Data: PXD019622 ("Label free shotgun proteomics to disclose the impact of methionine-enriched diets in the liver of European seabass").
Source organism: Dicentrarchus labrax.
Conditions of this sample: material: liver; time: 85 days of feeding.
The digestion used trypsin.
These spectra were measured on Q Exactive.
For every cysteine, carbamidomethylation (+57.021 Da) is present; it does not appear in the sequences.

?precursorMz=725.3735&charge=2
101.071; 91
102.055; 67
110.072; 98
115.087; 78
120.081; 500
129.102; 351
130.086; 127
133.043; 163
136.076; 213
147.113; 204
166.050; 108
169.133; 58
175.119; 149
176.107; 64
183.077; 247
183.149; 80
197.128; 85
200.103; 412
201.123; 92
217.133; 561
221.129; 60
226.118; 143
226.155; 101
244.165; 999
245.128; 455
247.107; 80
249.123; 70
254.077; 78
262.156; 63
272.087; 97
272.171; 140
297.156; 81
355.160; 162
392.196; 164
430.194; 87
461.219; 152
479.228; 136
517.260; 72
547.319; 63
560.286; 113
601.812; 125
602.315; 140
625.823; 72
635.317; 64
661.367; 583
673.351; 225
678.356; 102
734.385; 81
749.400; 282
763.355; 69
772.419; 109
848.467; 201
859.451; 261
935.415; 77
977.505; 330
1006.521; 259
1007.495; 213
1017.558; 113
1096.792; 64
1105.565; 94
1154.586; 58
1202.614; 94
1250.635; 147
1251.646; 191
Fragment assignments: 101.071: immonium Q | 120.081: immonium F | 129.102: y1-18 | 130.086: y1-17 | 147.113: y1 | 183.077: b2-17 | 200.103: b2 | 226.155: y2-18 | 244.165: y2 | 297.156: b3 | 392.196: int(PFF) | 479.228: int(PFFS) | 517.260: y5 | 625.823: y12^2 | 635.317: int(PFFSVG) | 673.351: y7 | 772.419: y8 | 859.451: y9 | 1006.521: y10 | 1250.635: y12 | 1251.646: y12 M+1
Interpretation: AQPFFSVGVSADPK (0.99)
Mods: none
Molecular formula: C67H100N16O20
Explained intensity: 44%
Cleavages seen: 9 of 13
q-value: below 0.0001
Protein match: endothelin-converting enzyme 1 (ece2b, A0A8P4KJM0)
Protein positions: 227-240
Taxon: Dicentrarchus labrax
Observed mass: 1448.732 Da